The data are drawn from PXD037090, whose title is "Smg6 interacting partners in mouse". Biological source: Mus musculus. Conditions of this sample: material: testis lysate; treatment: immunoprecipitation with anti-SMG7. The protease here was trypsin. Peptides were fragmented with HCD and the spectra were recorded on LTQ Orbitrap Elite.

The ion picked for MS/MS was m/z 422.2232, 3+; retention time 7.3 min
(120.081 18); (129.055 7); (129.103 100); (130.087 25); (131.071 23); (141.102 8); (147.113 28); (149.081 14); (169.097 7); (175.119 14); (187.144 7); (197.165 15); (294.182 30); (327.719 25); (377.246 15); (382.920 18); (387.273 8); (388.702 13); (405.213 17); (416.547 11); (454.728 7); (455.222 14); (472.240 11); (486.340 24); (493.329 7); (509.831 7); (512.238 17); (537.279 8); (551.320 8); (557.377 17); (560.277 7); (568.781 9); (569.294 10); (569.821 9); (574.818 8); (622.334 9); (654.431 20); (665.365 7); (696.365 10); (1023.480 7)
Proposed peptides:
1. KIDDQNKEFK (high, 99%)
Modifications: none
Formula: C55H89N15O19
Theoretical neutral mass: 1263.6459 Da
Mass error: +1.5 ppm
Intensity explained: 53%
Protein match: Unconventional myosin-Vb (Myo5b, P21271)
Position in protein: 934-943
Species: Mus musculus
Observed mass: 1263.648 Da
Marked peaks: 129.103 is y1-H2O+, 294.182 is y2+, 147.113 is y1+, 130.087 is y1-NH3+, 120.081 is imm(F), 512.238 is y8++, 405.213 is y3-H2O+, 455.222 is b4-NH3+, 388.702 is y6-NH3++, 416.547 is parent-NH3+++, 472.240 is b4+, 568.781 is y9++, 551.320 is y4+, 1023.480 is y8+, 665.365 is y5+, 560.277 is y9-NH3++, 454.728 is y7++